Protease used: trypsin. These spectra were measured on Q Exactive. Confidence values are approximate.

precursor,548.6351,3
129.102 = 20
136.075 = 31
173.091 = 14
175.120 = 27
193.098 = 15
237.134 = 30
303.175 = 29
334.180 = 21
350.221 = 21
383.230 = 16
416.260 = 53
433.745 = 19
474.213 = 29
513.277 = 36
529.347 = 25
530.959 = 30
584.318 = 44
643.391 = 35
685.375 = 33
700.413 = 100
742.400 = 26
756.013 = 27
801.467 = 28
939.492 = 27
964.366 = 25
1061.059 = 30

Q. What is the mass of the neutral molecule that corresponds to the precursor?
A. 1642.883 Da [(m/z − 1.00728) × 3].

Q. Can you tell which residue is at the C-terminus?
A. Arginine, symbol R.

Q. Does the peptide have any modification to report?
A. No, none.

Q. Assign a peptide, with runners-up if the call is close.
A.
#1 HVLYATGTTGNLIQR 99%

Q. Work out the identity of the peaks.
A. y_6 700.41, y_3 416.26, b_5 584.32, b_4 513.28, y_5 643.39, b_6 685.38, Imm-Y 136.08, b_2 237.13, y_2 303.18, y_7 801.47, y_1 175.12, b_7 742.40, y_4 529.35, b_6-H2O^2 334.18, b_3 350.22, internal AT 173.09

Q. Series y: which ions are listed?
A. y1, y2, y3, y4, y5, y6 and y7.

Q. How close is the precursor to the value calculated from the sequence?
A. Taking 548.6336 as the calculated m/z, the error equals +2.7 ppm.

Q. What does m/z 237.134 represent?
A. The peak at m/z 237.134 comes from b_2, that is, the first 2 residues (HV), charge 1+.